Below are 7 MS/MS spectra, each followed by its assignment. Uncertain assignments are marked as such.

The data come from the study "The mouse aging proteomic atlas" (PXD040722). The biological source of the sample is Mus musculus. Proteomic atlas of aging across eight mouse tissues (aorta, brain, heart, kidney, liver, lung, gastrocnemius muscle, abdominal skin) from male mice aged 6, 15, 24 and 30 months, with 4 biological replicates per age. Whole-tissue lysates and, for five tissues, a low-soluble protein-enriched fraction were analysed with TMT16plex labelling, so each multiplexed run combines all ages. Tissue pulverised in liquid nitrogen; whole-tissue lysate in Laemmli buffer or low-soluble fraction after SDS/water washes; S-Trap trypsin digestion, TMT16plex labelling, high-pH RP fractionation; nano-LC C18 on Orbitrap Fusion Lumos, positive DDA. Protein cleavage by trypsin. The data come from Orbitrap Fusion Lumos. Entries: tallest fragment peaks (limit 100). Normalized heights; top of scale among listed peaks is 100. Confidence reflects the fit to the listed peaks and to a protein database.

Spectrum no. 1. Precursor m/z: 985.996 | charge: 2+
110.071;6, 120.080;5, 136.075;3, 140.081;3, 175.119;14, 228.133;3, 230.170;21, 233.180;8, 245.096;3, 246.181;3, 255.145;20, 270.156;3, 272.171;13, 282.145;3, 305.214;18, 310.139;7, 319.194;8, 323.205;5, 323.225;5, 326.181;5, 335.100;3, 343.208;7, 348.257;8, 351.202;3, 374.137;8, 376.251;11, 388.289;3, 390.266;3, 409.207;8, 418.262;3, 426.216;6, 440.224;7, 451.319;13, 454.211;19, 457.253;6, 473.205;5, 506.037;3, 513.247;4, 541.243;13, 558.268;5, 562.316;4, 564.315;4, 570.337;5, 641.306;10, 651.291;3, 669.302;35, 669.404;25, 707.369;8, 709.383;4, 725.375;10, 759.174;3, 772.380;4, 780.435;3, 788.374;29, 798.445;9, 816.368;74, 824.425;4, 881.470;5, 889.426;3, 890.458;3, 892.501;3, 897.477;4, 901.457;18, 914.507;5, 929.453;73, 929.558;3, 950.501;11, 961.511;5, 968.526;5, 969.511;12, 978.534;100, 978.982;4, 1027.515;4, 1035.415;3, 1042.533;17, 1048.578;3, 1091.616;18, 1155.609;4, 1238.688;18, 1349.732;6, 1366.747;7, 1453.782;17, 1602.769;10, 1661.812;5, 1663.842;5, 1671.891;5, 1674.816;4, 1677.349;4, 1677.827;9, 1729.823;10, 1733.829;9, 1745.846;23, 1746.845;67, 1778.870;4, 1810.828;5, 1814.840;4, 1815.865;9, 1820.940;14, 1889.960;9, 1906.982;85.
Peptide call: [+304.2071]-C[+45.9877]SQFIPM[+15.9949]EVINAPR
Confidence: 0.70
Also possible: [+304.2071]-C[+45.9877]SQFIP[+15.9949]MEVINAPR [0.15]
The fragments leave the site open.
Species: Mus musculus
Assigned peaks (top candidate): {"y(1)": 175.119, "y(2)": 272.171, "y(3)": 343.208, "y(4)": 457.253, "y(5)": 570.337, "y(6)": 669.404, "y(7)": 798.445, "y(9)": 1042.533, "y(10)": 1155.609, "b(1)": 454.211, "b(2)": 541.243, "b(3)": 669.302, "b(4)": 816.368, "b(5)": 929.453, "y(2)-17": 255.145, "y(3)-17": 326.181, "y(4)-17": 440.224, "y(7)-18": 780.435, "y(9)-64": 978.534, "y(10)-64": 1091.616, "y(11)-64": 1238.688, "y(12)-64": 1366.747, "y(12)-17(2+)": 707.369, "y(13)-64": 1453.782, "b(3)-18": 651.291, "b(13)-18": 1778.870, "a(1)": 426.216, "a(2)": 513.247, "a(3)": 641.306, "a(4)": 788.374, "a(5)": 901.457, "internal PM[+15.9949]E": 374.137, "internal PM[+15.9949]EV": 473.205, "imm F": 120.080, "whole tag": 305.214}

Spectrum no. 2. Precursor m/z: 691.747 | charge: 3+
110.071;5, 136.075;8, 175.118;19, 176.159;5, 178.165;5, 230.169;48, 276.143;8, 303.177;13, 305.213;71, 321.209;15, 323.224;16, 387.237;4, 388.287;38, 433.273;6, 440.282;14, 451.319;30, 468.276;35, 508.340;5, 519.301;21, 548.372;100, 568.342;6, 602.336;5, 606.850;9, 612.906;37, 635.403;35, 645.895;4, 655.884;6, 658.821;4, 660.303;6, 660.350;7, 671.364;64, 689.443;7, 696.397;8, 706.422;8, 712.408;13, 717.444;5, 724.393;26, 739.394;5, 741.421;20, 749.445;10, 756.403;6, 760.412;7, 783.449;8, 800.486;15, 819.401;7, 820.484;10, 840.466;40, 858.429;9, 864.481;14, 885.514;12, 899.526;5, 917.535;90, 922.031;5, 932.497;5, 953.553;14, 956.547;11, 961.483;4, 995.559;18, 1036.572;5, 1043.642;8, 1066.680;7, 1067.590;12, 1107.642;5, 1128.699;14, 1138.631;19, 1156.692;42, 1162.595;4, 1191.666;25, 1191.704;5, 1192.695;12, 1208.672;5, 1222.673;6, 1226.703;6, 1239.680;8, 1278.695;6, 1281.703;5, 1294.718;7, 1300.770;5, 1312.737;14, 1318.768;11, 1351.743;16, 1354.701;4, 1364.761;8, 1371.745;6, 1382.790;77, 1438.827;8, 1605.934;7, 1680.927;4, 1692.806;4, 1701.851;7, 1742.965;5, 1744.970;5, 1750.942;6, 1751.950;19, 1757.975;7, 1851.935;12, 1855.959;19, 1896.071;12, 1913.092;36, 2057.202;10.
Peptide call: [+304.2071]-YQQK[+304.2071]PGQSPK[+304.2071]
Confidence: 0.99
Also possible: n/a
Molecular formula: C75[13C]21H156N18[15N]6O25 | Specificity: one end was not made by the enzyme | Order not fixed by the main ion series: none
Assigned peaks: {"y(1)": 451.319, "y(2)": 548.372, "y(3)": 635.403, "y(5)": 820.484, "y(6)": 917.535, "b(1)": 468.276, "b(3)": 724.393, "b(4)": 1156.692, "b(6)(2+)": 655.884, "b(7)": 1438.827, "y(6)-18": 899.526, "a(1)": 440.282, "a(2)": 568.342, "a(3)": 696.397, "a(4)": 1128.699, "imm Y": 136.075, "whole tag": 305.213}

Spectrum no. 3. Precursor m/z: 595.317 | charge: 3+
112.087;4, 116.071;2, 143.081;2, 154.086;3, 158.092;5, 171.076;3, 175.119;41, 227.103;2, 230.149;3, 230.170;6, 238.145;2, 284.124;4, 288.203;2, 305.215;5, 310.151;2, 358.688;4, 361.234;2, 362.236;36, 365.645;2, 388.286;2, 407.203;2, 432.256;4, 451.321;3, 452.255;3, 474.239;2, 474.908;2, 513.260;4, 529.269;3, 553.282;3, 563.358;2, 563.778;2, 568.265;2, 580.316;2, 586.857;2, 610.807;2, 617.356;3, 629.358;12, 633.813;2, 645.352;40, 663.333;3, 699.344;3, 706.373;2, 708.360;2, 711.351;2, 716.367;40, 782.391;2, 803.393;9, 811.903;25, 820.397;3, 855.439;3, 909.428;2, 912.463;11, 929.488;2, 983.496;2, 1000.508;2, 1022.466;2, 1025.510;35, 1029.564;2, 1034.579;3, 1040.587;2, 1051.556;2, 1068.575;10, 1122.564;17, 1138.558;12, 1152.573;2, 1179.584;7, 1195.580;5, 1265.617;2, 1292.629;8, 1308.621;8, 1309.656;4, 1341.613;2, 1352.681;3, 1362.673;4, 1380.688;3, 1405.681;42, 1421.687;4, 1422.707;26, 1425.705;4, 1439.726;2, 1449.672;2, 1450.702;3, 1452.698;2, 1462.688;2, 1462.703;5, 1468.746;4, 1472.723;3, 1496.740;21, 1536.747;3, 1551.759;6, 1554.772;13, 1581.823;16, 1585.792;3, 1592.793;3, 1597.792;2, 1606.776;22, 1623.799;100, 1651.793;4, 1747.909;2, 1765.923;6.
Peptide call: [+304.2071]-GP[+15.9949]P[+15.9949]GPP[+15.9949]GRP[+15.9949]GNSGIR
Confidence: 0.65
Also possible: [+304.2071]-GPP[+15.9949]GP[+15.9949]P[+15.9949]GRP[+15.9949]GNSGIR [0.10]
The fragments leave the site open.
Assigned peaks (top candidate): {"y(1)": 175.119, "y(2)": 288.203, "y(4)": 432.256, "y(7)": 716.367, "y(7)(2+)": 358.688, "y(9)": 929.488, "y(13)": 1309.656, "y(14)": 1422.707, "y(14)(3+)": 474.908, "b(1)": 362.236, "b(4)": 645.352, "b(8)": 1068.575, "b(11)": 1352.681, "b(12)": 1439.726, "b(13)": 1496.740, "y(1)-17": 158.092, "y(5)-17": 529.269, "y(7)-17": 699.344, "y(10)-17": 1025.510, "y(10)-17(2+)": 513.260, "y(11)-17": 1122.564, "y(12)-17": 1179.584, "y(13)-17": 1292.629, "y(14)-17": 1405.681, "b(8)-17": 1051.556, "b(12)-18(2+)": 711.351, "b(14)-17": 1592.793, "a(4)": 617.356, "a(8)": 1040.587, "a(13)": 1468.746, "internal P[+15.9949]G-28": 143.081, "internal P[+15.9949]G": 171.076, "internal P[+15.9949]P[+15.9949]": 227.103, "internal P[+15.9949]P[+15.9949]G": 284.124, "imm R-17": 112.087, "whole tag": 305.215}

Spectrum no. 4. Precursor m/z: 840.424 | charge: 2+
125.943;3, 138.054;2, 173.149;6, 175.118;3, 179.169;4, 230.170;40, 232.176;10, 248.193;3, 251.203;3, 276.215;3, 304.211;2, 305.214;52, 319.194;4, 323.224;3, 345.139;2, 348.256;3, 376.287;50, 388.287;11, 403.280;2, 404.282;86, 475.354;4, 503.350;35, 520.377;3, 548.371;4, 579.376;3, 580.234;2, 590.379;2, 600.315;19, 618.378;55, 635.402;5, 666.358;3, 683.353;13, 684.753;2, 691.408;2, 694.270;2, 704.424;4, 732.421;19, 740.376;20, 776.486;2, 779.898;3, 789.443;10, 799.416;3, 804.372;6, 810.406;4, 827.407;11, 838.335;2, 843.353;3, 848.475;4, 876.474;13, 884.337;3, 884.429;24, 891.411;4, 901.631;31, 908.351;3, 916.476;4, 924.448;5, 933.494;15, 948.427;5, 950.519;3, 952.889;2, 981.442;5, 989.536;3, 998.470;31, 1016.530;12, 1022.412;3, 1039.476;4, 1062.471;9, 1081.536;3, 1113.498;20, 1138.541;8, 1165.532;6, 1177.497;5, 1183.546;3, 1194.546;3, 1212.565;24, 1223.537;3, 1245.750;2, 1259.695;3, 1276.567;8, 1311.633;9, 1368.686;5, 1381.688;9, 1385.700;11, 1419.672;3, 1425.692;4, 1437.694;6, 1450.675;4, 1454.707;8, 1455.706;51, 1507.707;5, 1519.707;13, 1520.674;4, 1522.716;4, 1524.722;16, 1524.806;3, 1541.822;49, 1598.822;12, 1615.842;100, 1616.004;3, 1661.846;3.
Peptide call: [+304.2071]-VVDNGSGM[+15.9949]C[+45.9877]K[+304.2071]
Confidence: 0.90
Also possible: n/a
Assigned peaks: {"y(2)": 600.315, "y(4)": 804.372, "y(5)": 891.411, "y(6)": 948.427, "y(7)": 1062.471, "y(8)": 1177.497, "y(9)": 1276.567, "b(1)": 404.282, "b(2)": 503.350, "b(3)": 618.378, "b(4)": 732.421, "b(5)": 789.443, "b(6)": 876.474, "b(7)": 933.494, "y(3)-64": 683.353, "y(4)-64": 740.376, "y(5)-64": 827.407, "y(6)-64": 884.429, "y(7)-64": 998.470, "y(8)-64": 1113.498, "y(9)-64": 1212.565, "b(7)-17": 916.476, "b(8)-64": 1016.530, "b(9)-64": 1165.532, "a(1)": 376.287, "a(2)": 475.354, "a(3)": 590.379, "a(4)": 704.424, "a(6)": 848.475, "whole tag": 305.214}

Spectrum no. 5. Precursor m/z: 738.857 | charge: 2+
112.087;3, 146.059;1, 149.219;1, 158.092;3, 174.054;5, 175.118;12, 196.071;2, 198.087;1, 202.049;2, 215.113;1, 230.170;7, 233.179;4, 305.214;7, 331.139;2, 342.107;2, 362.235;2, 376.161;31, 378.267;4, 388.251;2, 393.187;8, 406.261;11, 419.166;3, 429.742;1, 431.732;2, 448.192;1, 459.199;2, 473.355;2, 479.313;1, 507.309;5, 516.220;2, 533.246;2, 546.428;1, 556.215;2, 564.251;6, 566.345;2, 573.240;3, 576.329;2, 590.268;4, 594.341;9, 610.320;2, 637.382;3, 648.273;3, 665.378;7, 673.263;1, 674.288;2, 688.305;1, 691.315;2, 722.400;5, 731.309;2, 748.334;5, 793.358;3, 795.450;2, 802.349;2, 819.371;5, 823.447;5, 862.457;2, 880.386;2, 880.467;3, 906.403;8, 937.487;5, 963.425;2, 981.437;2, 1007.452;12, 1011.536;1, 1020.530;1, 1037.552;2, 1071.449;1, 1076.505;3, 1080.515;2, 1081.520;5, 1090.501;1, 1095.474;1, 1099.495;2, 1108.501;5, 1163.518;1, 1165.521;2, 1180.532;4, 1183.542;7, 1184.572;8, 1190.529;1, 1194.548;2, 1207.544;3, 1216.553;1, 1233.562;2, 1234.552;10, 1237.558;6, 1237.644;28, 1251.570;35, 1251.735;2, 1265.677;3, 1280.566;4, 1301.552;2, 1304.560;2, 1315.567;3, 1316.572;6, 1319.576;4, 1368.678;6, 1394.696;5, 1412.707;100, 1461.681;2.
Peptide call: [+304.2071]-TTSAGTGGM[+15.9949]W[+31.9898]R
Confidence: 0.90
Also possible: n/a
Molecular formula: C54[13C]7H98N16[15N]2O22S | Order not fixed by the main ion series: none
Assigned peaks: {"y(1)": 175.118, "y(2)": 393.187, "y(10)": 1071.449, "b(1)": 406.261, "b(2)": 507.309, "b(3)": 594.341, "b(4)": 665.378, "b(5)": 722.400, "b(6)": 823.447, "b(7)": 880.467, "b(8)": 937.487, "y(1)-17": 158.092, "y(2)-17": 376.161, "y(4)-64": 533.246, "y(5)-64": 590.268, "y(6)-64": 691.315, "y(7)-64": 748.334, "y(8)-64": 819.371, "y(9)-64": 906.403, "y(10)-64": 1007.452, "b(3)-18": 576.329, "b(7)-18": 862.457, "b(9)-64": 1020.530, "a(1)": 378.267, "a(2)": 479.313, "a(3)": 566.345, "a(4)": 637.382, "a(6)": 795.450, "imm R-17": 112.087, "whole tag": 305.214}

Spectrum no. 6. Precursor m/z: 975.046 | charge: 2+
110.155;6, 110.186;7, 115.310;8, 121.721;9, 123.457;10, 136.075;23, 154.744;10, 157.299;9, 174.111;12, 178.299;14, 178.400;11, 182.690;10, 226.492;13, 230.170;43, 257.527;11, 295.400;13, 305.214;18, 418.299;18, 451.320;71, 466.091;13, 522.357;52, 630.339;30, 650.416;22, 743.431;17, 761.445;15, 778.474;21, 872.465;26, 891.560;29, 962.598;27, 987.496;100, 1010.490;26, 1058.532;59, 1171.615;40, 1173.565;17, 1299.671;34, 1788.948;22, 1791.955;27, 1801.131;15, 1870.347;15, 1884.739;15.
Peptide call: [+304.2071]-LN[-17.0265]DLEDALQQAK[+304.2071]
Confidence: 0.75
Also possible: n/a
Assigned peaks: {"y(1)": 451.320, "y(2)": 522.357, "y(3)": 650.416, "y(4)": 778.474, "y(5)": 891.560, "y(6)": 962.598, "b(1)": 418.299, "b(3)": 630.339, "b(4)": 743.431, "b(5)": 872.465, "b(6)": 987.496, "b(7)": 1058.532, "b(8)": 1171.615, "b(9)": 1299.671, "y(4)-17": 761.445, "whole tag": 305.214}

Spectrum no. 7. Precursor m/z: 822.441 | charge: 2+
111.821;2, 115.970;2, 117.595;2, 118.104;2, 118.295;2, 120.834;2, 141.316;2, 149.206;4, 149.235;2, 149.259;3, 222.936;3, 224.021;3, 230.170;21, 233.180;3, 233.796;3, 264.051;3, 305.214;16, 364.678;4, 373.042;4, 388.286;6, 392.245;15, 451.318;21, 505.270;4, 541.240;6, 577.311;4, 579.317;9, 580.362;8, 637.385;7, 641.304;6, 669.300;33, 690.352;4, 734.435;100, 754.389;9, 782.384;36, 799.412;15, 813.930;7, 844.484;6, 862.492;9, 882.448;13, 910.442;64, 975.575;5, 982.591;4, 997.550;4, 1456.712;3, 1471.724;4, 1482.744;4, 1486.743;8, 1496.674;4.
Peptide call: [+304.2071]-SC[+45.9877]QLQPGEK[+304.2071]
Confidence: 0.90
Also possible: n/a
Species: Mus musculus
Assigned peaks: {"y(1)": 451.318, "y(2)": 580.362, "y(3)": 637.385, "y(4)": 734.435, "y(5)": 862.492, "y(6)": 975.575, "b(1)": 392.245, "b(2)": 541.240, "b(3)": 669.300, "b(4)": 782.384, "b(5)": 910.442, "y(5)-18": 844.484, "a(3)": 641.304, "a(4)": 754.389, "a(5)": 882.448, "precursor-17(2+)": 813.930, "whole tag": 305.214}